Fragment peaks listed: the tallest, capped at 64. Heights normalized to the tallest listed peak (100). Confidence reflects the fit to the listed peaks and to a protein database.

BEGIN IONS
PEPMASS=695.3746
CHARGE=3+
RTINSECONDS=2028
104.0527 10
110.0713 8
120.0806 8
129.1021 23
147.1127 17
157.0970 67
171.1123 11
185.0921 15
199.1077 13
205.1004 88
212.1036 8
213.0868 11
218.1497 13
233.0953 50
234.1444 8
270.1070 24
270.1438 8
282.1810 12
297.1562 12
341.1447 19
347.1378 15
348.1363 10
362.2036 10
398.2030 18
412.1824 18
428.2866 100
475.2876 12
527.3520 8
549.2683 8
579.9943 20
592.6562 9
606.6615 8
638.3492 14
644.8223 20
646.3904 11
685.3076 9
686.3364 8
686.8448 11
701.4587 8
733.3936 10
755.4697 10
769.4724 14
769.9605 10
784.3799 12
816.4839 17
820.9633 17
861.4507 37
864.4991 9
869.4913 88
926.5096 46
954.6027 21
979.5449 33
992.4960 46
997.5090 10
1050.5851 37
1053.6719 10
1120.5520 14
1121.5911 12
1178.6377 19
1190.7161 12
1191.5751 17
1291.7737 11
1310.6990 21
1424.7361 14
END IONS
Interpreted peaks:
mz,ion
428.2866,y4
869.4913,y16++
205.1004,a2
233.0953,b2
926.5096,y17++
129.1021,y1-H2O
954.6027,y9
579.9943,y16+++
820.9633,y15++
147.1127,y1
347.1378,b3
218.1497,y2
1190.7161,y11
282.1810,int(PLA)
646.3904,y12++
1291.7737,y12
171.1123,int(VA)
755.4697,y7
1053.6719,y10
104.0527,immonium M
348.1363,int(PCF)
685.3076,int(PCFVTH)
120.0806,immonium F
527.3520,y5
212.1036,int(NP)
110.0713,immonium H
Proposed peptides:
#1 TMNPCFVTHVAKDLVPLAK 0.99
PTMs: none | Formula: C94H154N24O25S2 | Precursor error: +2.9 ppm | Explained intensity: 49% | Organism: Akkermansia muciniphila | Observed mass: 2083.102 Da | Order not fixed by the main ion series: T1-M2, C5-V7, A11-K12, D13-L14, P16-L17
Further peaks fit a co-eluting peptide: TPAQMGAALAEAMK (2+, m/z 695.35): b2 199.1077, b3 270.1438, b4 398.2030, y5 549.2683, y7 733.3936, y9 861.4507, y10 992.4960, y11 1120.5520

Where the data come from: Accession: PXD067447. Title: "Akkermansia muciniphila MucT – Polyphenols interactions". The sample was sourced from Akkermansia muciniphila ATCC BAA-835. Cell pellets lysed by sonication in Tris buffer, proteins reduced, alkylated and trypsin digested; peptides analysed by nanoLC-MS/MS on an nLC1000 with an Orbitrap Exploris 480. Recorded for this sample: strain: MucT (ATCC BAA-835); material: cells; medium: basal medium; treatment: vehicle control; time: 21 h. Peptides were generated by digestion with trypsin. The spectra come from Orbitrap Exploris 480, and fragmentation was by HCD.